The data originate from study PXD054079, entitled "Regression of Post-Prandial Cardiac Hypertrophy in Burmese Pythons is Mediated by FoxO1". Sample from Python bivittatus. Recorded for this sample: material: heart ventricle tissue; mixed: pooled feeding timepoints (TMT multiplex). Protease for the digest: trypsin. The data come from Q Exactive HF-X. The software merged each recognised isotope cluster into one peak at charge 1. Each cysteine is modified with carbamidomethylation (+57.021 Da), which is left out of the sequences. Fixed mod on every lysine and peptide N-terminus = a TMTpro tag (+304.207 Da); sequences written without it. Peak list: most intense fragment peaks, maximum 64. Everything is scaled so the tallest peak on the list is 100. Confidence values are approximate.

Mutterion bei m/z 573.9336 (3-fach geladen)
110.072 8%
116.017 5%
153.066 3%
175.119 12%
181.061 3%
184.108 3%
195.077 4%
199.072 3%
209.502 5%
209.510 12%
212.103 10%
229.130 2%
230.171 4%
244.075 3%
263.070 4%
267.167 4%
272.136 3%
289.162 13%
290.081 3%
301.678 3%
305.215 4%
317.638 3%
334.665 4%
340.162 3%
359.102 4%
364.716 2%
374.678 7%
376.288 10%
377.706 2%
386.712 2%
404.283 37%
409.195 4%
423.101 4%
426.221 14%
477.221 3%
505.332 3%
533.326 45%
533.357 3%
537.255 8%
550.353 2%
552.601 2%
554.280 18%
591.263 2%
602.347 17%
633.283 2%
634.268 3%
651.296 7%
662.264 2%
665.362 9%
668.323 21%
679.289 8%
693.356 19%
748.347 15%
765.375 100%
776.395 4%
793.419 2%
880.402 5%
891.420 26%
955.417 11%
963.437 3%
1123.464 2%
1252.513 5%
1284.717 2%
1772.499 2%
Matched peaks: 175.119 (y1) | 289.162 (y2) | 426.221 (y3) | 554.280 (y4) | 668.323 (y5) | 334.665 (y5++) | 765.375 (y6) | 880.402 (y7) | 404.283 (b1) | 533.326 (b2) | 693.356 (b3) | 955.417 (b5) | 272.136 (y2-NH3) | 409.195 (y3-NH3) | 537.255 (y4-NH3) | 651.296 (y5-NH3) | 748.347 (y6-NH3) | 374.678 (y6-NH3++) | 963.437 (y8-CH4SO) | 1123.464 (y9-CH4SO) | 1252.513 (y10-CH4SO) | 776.395 (b4-CH4SO) | 891.420 (b5-CH4SO) | 376.288 (a1) | 505.332 (a2) | 665.362 (a3) | 552.601 (parent-CH4SO+++) | 184.108 (int(PN-CO)) | 212.103 (int(PN)) | 263.070 (int(M[+15.9949]D)) | 290.081 (int(EC)) | 340.162 (int(PNQ)) | 423.101 (int(CM[+15.9949]D)) | 477.221 (int(PNQH)) | 591.263 (int(PNQHN)) | 110.072 (immonium H) | 305.215 (cleaved tag)
Putative peptide: VECM[+15.9949]DPNQHNR
Match confidence: confident
Runners-up: -
Formula: C62[13C]7H111N21[15N]2O24S2 | Intensity explained: 81% | Bond coverage: 10 of 10 | Stretches of unproven order: none